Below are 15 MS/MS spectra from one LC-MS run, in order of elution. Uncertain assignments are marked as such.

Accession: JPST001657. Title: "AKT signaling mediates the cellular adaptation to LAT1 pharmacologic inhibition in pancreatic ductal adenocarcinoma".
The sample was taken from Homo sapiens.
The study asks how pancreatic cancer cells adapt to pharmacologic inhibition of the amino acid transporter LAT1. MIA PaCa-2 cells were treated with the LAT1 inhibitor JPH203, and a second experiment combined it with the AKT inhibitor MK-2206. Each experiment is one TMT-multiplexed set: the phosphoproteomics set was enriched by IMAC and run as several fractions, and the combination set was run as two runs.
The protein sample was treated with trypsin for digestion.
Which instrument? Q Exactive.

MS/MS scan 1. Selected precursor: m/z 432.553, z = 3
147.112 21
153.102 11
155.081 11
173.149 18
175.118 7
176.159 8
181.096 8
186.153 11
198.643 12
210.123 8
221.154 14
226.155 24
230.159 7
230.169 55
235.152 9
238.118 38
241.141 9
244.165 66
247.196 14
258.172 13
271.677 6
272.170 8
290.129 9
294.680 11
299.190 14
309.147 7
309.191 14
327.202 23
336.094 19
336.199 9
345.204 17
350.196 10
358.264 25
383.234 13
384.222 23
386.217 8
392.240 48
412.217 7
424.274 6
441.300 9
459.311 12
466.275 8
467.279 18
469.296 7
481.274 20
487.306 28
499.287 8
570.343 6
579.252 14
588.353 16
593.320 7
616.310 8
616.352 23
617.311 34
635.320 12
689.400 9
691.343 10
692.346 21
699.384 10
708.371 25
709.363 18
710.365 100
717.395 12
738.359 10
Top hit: none found

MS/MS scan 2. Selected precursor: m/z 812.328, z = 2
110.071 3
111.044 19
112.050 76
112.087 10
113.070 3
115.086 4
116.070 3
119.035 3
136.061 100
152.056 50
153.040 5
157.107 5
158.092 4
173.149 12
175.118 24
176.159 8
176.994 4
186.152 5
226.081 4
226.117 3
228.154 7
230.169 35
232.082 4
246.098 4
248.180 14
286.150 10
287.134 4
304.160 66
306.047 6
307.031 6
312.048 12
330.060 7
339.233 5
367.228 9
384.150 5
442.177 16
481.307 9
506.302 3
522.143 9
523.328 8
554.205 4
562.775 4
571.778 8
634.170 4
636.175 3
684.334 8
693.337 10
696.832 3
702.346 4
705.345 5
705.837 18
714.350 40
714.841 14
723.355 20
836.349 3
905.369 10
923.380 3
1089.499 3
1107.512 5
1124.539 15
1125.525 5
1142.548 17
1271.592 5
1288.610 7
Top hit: [TMT6plex]-HRS[Phospho]NSFS[Phospho]DER, tentative; else [TMT6plex]-HRS[Phospho]NS[Phospho]FSDER, doubtful
Positional isomers that this scan does not fully resolve.
Peaks accounted for (best match): H immonium 110.071 | R-NH3 immonium 112.087 | y1-H2O 157.107 | y1-NH3 158.092 | y1 175.118 | whole tag 230.169 | y2-H2O 286.150 | y2-NH3 287.134 | y2 304.160 | a1 339.233 | b1 367.228 | b2-NH3 506.302 | b2 523.328 | y7-H3PO4 836.349 | b7-H3PO4 1107.512

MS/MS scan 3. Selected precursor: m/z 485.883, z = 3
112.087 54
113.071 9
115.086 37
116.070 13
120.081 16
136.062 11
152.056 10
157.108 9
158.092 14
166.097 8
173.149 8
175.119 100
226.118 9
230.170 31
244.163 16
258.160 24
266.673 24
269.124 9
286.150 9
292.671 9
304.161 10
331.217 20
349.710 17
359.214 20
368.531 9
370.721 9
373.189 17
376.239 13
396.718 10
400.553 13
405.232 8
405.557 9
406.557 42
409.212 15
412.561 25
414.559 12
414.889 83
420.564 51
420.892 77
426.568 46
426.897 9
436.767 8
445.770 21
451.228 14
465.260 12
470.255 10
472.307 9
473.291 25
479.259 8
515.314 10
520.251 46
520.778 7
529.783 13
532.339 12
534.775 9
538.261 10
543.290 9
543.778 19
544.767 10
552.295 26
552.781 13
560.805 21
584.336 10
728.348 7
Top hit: [TMT6plex]-ERS[Phospho]RS[Phospho]FER, fairly confident
Modifications: a TMT 6/10/11-plex tag on the N-terminus, phosphorylation on S3 and phosphorylation on S5 | Calculated mass: 1454.6271 Da
Peaks accounted for: R-NH3 immonium 112.087 | F immonium 120.081 | y1-H2O 157.108 | y1-NH3 158.092 | y1 175.119 | y3++ 226.118 | whole tag 230.170 | b2++ 258.160 | y2-H2O 286.150 | b3-H3PO4++ 292.671 | y2 304.161 | a1 331.217 | b1 359.214 | b4-H3PO4++ 370.721 | y3 451.228 | b2 515.314 | y4-H3PO4 520.251 | b3-H3PO4 584.336

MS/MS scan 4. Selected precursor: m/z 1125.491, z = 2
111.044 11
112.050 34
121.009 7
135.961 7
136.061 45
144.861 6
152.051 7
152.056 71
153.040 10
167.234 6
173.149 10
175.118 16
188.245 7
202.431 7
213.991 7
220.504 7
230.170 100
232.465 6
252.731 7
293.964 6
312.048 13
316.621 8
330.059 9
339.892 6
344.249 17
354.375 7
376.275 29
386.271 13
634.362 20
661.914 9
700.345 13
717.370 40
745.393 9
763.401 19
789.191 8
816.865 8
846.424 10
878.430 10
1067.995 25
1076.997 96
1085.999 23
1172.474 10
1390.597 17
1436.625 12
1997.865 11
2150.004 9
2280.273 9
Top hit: [TMT6plex]-RSEDES[Phospho]ETEDEEEK[TMT6plex], leaning; else [TMT6plex]-RSEDESET[Phospho]EDEEEK[TMT6plex], doubtful
Positional isomers that this scan does not fully resolve.
Peaks accounted for (best match): whole tag 230.170 | y1 376.275 | b1 386.271 | y3 634.362 | b4-NH3 700.345 | b4 717.370 | y4-H2O 745.393 | y4 763.401 | y5 878.430

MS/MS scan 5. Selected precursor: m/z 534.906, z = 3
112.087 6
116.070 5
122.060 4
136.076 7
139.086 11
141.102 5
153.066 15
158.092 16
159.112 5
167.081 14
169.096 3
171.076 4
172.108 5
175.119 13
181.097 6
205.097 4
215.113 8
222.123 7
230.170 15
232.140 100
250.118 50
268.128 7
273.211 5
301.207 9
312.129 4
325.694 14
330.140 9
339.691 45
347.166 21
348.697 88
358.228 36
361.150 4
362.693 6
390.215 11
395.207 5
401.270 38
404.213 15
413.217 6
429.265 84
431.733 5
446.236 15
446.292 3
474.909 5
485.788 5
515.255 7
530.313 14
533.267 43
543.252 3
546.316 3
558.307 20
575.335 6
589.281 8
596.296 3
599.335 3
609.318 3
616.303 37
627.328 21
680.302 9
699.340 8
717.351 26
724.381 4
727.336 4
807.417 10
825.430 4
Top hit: [TMT6plex]-AGAES[Phospho]PTM[Oxidation]SVDGR, confident
Modifications: a TMT 6/10/11-plex tag on the N-terminus, phosphorylation on S5 and oxidation on M8 | Calculated mass: 1601.6959 Da
Peaks accounted for: R-NH3 immonium 112.087 | y1-NH3 158.092 | y1 175.119 | y2-NH3 215.113 | whole tag 230.170 | y2 232.140 | a1 273.211 | b1 301.207 | y3-NH3 330.140 | y3 347.166 | b2 358.228 | a3 401.270 | b3 429.265 | y4 446.236 | y5-H2O 515.255 | a4 530.313 | y5 533.267 | b4 558.307 | y6-CH4SO 616.303 | b5-H3PO4 627.328 | y6 680.302 | y7-CH4SO 717.351 | b6-H3PO4 724.381 | b7-H3PO4 825.430

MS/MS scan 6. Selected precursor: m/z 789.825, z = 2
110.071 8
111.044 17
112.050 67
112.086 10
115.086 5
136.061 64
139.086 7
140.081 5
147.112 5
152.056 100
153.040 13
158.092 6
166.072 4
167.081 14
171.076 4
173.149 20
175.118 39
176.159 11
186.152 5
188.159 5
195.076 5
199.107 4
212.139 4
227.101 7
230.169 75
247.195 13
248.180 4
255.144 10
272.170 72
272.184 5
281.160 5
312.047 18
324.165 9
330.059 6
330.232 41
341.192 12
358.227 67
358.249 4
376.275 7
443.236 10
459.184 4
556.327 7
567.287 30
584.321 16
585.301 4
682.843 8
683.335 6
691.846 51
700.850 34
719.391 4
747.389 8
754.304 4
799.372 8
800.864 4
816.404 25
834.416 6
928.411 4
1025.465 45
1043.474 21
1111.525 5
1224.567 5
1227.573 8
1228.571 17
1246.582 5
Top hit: [TMT6plex]-QPEYS[Phospho]PES[Phospho]PR, confident
Modifications: a TMT 6/10/11-plex tag on the N-terminus, phosphorylation on S5 and phosphorylation on S8 | Calculated mass: 1577.6367 Da
Peaks accounted for: R-NH3 immonium 112.086 | y1-NH3 158.092 | y1 175.118 | whole tag 230.169 | y2-NH3 255.144 | y2 272.170 | a1 330.232 | y3-H3PO4 341.192 | b1 358.227 | a3 556.327 | b3 584.321 | a4 719.391 | b4 747.389 | b5-H3PO4 816.404

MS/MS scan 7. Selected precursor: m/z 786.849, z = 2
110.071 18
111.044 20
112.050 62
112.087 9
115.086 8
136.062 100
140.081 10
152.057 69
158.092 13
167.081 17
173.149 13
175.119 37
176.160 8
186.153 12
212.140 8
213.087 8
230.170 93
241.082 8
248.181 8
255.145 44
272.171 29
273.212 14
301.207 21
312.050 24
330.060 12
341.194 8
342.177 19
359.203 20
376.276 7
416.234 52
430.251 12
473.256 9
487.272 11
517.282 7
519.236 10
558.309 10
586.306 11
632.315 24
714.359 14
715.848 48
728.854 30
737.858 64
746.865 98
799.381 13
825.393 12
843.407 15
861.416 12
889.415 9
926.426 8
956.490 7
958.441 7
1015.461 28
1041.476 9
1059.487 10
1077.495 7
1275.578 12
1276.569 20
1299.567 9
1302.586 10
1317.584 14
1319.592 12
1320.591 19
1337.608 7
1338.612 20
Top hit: [TMT6plex]-ADTS[Phospho]QEIC[Carbamidomethyl]SPR, confident
Modifications: a TMT 6/10/11-plex tag on the N-terminus, phosphorylation on S4 and carbamidomethylation on C8 | Calculated mass: 1571.6854 Da
Peaks accounted for: R-NH3 immonium 112.087 | y1-NH3 158.092 | y1 175.119 | whole tag 230.170 | y2-NH3 255.145 | y2 272.171 | a1 273.212 | b1 301.207 | y3-H2O 341.194 | y3-NH3 342.177 | y3 359.203 | b2 416.234 | b3 517.282 | y4 519.236 | b4-H3PO4 586.306 | y5 632.315 | b5-H3PO4 714.359 | parent-H3PO4++ 737.858 | b6-H3PO4 843.407 | y7 889.415 | b7-H3PO4 956.490 | y8-H3PO4 958.441 | y9-H3PO4 1059.487

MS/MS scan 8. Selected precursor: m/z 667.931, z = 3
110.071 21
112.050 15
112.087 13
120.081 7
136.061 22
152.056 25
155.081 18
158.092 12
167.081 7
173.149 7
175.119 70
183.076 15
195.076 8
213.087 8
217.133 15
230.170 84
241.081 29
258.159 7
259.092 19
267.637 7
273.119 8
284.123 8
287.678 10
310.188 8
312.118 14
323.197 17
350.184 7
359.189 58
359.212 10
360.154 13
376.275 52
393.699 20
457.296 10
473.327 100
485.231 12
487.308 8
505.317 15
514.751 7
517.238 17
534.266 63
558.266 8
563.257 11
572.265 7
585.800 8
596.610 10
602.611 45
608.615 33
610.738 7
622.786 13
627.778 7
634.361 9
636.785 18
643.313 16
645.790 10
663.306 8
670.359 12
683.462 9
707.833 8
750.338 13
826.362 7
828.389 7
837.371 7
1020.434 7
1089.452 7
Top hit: [TMT6plex]-ERSDS[Phospho]GGS[Phospho]SSEPFDR, leaning; else [TMT6plex]-ERS[Phospho]DSGGS[Phospho]SSEPFDR, doubtful; else [TMT6plex]-ERSDS[Phospho]GGSS[Phospho]SEPFDR, doubtful
Positional isomers that this scan does not fully resolve.
Peaks accounted for (best match): R-NH3 immonium 112.087 | F immonium 120.081 | y1-NH3 158.092 | y1 175.119 | whole tag 230.170 | b2++ 258.159 | y4++ 267.637 | y2-NH3 273.119 | b4-H2O++ 350.184 | b4++ 359.189 | b1 359.212 | int. PFD 360.154 | b5-H3PO4++ 393.699 | y4-NH3 517.238 | y4 534.266 | y5 663.306 | y6 750.338 | y7 837.371 | y10-H3PO4 1020.434

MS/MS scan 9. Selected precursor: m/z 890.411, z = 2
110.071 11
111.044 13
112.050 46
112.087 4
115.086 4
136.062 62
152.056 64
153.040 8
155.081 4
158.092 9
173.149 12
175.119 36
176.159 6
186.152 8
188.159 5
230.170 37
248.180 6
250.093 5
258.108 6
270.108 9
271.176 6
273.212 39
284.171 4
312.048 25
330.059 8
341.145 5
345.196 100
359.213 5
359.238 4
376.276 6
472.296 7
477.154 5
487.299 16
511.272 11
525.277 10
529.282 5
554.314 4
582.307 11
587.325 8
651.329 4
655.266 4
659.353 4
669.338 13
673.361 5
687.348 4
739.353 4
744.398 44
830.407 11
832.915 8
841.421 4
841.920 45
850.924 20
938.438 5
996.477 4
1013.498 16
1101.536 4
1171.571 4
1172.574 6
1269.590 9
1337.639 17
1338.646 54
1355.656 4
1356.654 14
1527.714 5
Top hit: [TMT6plex]-DPSAS[Phospho]PGDAGEQAIR, fairly confident; else [TMT6plex]-DPS[Phospho]ASPGDAGEQAIR, doubtful
Positional isomers that this scan does not fully resolve.
Modifications: a TMT 6/10/11-plex tag on the N-terminus and phosphorylation on S5 | Calculated mass: 1778.8039 Da
Peaks accounted for (best match): R-NH3 immonium 112.087 | y1-NH3 158.092 | y1 175.119 | whole tag 230.170 | int. AGE 258.108 | int. PGD 270.108 | y2-NH3 271.176 | int. PGDA 341.145 | b1 345.196 | y3 359.238 | y4 487.299 | b3-H2O 511.272 | b3 529.282 | b4-H2O 582.307 | b5-H3PO4 669.338 | y6 673.361 | y7 744.398 | parent-H3PO4++ 841.421 | b8-H3PO4 938.438 | y10-NH3 996.477 | y10 1013.498 | y14-H3PO4 1337.639

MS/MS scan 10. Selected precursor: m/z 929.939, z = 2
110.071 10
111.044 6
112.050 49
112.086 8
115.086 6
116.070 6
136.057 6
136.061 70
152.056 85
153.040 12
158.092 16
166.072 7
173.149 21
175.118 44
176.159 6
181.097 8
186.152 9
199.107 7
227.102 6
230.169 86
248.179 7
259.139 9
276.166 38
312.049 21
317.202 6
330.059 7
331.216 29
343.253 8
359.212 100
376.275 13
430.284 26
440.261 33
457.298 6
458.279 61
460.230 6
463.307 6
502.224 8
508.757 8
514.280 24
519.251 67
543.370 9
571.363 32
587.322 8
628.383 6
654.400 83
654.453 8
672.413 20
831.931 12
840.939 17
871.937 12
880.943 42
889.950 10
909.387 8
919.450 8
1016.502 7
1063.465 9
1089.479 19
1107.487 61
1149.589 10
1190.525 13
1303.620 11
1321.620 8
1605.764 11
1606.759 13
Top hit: [TMT6plex]-EVLT[Phospho]PTSTSDNETR, fairly confident; else [TMT6plex]-EVLTPT[Phospho]STSDNETR, doubtful
Positional isomers that this scan does not fully resolve.
Modifications: a TMT 6/10/11-plex tag on the N-terminus and phosphorylation on T4 | Calculated mass: 1857.8560 Da
Peaks accounted for (best match): R-NH3 immonium 112.086 | y1-NH3 158.092 | y1 175.118 | int. PT-H2O 181.097 | int. PT 199.107 | whole tag 230.169 | y2-NH3 259.139 | y2 276.166 | a1 331.216 | b1 359.212 | a2 430.284 | b2 458.279 | y4-NH3 502.224 | y4 519.251 | a3 543.370 | b3 571.363 | b4-H3PO4 654.400 | parent-H3PO4++ 880.943 | y8 909.387 | y10-H2O 1089.479 | y10 1107.487 | y11-H3PO4 1190.525

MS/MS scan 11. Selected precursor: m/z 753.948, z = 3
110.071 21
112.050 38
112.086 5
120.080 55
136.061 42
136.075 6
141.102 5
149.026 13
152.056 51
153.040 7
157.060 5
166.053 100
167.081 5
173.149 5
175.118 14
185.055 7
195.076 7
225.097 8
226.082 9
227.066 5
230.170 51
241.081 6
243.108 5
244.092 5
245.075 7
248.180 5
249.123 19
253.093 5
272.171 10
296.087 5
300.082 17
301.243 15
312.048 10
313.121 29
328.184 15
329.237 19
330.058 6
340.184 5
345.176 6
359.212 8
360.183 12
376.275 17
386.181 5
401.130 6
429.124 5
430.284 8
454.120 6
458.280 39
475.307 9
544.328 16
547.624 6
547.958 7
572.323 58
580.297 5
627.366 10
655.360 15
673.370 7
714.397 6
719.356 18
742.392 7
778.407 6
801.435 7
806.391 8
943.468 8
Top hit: [TMT6plex]-VENM[Oxidation]SS[Phospho]NQDGNDSDEFM[Oxidation], tentative; else [TMT6plex]-VENM[Oxidation]SSNQDGNDS[Phospho]DEFM[Oxidation], doubtful
Positional isomers that this scan does not fully resolve.
Peaks accounted for (best match): F immonium 120.080 | y1 166.053 | whole tag 230.170 | y2-CH4SO 249.123 | a1 301.243 | y2 313.121 | b1 329.237 | a2 430.284 | b2 458.280 | a3 544.328 | b3 572.323 | b4-CH4SO 655.360 | b4 719.356 | b5-CH4SO 742.392 | b5 806.391

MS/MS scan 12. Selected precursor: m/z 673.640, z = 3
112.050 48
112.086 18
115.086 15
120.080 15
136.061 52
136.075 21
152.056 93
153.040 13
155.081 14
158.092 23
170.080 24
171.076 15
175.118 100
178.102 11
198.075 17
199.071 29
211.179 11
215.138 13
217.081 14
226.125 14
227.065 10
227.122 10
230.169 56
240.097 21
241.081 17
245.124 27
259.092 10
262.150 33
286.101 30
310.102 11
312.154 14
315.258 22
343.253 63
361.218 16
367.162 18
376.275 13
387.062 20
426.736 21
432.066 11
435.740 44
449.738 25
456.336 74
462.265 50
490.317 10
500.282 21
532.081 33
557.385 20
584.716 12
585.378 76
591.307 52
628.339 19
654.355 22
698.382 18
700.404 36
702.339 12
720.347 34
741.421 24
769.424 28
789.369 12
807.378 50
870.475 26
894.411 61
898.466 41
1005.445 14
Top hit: [TMT6plex]-LLEDS[Phospho]EESSEETVSR, confident
Modifications: a TMT 6/10/11-plex tag on the N-terminus and phosphorylation on S5 | Calculated mass: 2017.8932 Da
Peaks accounted for: R-NH3 immonium 112.086 | y1-NH3 158.092 | y1 175.118 | int. ES-H2O 199.071 | int. ES 217.081 | whole tag 230.169 | int. EE-H2O 241.081 | y2-NH3 245.124 | int. EE 259.092 | y2 262.150 | a1 315.258 | b1 343.253 | y3 361.218 | b2 456.336 | y4 462.265 | a3 557.385 | b3 585.378 | y5 591.307 | b4 700.404 | y6-H2O 702.339 | y6 720.347 | b5-H3PO4 769.424 | y7-H2O 789.369 | y7 807.378 | y8 894.411 | b6-H3PO4 898.466 | y9-H2O 1005.445

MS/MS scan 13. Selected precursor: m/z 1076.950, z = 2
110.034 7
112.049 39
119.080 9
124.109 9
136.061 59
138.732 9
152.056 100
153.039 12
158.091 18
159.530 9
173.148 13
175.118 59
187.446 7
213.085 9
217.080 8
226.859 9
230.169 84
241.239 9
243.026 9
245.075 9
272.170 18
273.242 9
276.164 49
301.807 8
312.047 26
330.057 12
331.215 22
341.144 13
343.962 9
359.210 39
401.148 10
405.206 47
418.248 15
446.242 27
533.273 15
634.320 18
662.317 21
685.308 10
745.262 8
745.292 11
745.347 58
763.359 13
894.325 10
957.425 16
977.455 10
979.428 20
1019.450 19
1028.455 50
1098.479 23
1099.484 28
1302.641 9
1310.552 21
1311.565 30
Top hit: [TMT6plex]-ESSET[Phospho]PDQFMTADETR, confident
Modifications: a TMT 6/10/11-plex tag on the N-terminus and phosphorylation on T5 | Calculated mass: 2151.8871 Da
Peaks accounted for: y1-NH3 158.091 | y1 175.118 | whole tag 230.169 | y2 276.164 | a1 331.215 | int. PDQ 341.144 | b1 359.210 | y3 405.206 | a2 418.248 | b2 446.242 | b3 533.273 | a4 634.320 | b4 662.317 | b5-H3PO4 745.347 | b7-H3PO4 957.425 | y9 1098.479 | y9 isotope 1099.484 | y11 1310.552 | y11 isotope 1311.565

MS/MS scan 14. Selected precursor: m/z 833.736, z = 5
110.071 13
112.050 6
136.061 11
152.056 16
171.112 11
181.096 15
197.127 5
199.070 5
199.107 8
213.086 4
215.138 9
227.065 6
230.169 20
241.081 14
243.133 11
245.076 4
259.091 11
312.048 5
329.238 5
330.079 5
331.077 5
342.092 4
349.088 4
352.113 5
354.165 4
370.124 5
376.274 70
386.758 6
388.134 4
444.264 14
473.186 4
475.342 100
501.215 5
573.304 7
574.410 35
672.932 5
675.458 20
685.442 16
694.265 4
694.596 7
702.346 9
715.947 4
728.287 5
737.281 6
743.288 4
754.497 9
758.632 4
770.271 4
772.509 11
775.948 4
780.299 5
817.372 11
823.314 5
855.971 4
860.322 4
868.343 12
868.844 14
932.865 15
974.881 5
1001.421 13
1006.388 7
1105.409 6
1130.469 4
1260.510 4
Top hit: [TMT6plex]-VDEEDS[Phospho]DEESHHDEM[Oxidation]S[Phospho]EQEEELEDDPTVVK[TMT6plex], fairly confident
Modifications: a TMT 6/10/11-plex tag on the N-terminus, phosphorylation on S6, oxidation on M15, phosphorylation on S16 and a TMT 6/10/11-plex tag on K30 | Calculated mass: 4163.6493 Da
Peaks accounted for: H immonium 110.071 | int. PT-CO 171.112 | int. PT-H2O 181.096 | int. PT 199.107 | int. DP 213.086 | int. EL-CO 215.138 | int. DE-H2O 227.065 | whole tag 230.169 | int. EE-H2O 241.081 | int. EL 243.133 | int. DE 245.076 | int. EE 259.091 | b1 329.238 | int. EEE-H2O 370.124 | y1 376.274 | y5++ 386.758 | int. EEE 388.134 | b2 444.264 | int. LEDD 473.186 | y2 475.342 | int. EEEL 501.215 | b3 573.304 | y3 574.410 | y4 675.458 | b4 702.346 | y5-H2O 754.497 | y5 772.509 | b5 817.372 | b13-H3PO4++ 868.343 | b13-H3PO4++ isotope 868.844 | b14-H3PO4++ 932.865 | b7-H3PO4 1001.421 | b15-H3PO4++ 1006.388 | b8-H3PO4 1130.469

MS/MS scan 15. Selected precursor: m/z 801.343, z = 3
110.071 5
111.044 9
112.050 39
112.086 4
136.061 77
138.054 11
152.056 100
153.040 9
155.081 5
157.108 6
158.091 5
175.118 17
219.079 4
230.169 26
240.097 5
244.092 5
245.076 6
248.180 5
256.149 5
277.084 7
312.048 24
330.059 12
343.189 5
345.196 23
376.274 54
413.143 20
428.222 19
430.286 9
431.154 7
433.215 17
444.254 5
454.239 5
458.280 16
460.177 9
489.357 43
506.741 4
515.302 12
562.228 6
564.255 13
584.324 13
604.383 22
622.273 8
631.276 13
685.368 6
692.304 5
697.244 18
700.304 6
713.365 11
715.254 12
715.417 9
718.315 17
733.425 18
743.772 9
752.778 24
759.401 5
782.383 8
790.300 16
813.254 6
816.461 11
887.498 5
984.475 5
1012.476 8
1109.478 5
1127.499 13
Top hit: [TMT6plex]-DIGS[Phospho]ES[Phospho]TEDQAM[Oxidation]EDIK[TMT6plex], tentative; else [TMT6plex]-DIGS[Phospho]EST[Phospho]EDQAM[Oxidation]EDIK[TMT6plex], doubtful; else [TMT6plex]-DIGSES[Phospho]T[Phospho]EDQAM[Oxidation]EDIK[TMT6plex], doubtful
Positional isomers that this scan does not fully resolve.
Peaks accounted for (best match): whole tag 230.169 | b1 345.196 | y1 376.274 | a2 430.286 | b2 458.280 | y2 489.357 | b3 515.302 | b4-H3PO4 584.324 | y3 604.383 | b5-H3PO4 713.365 | y4-H2O 715.417 | y4 733.425 | y5-CH4SO 816.461 | y6-CH4SO 887.498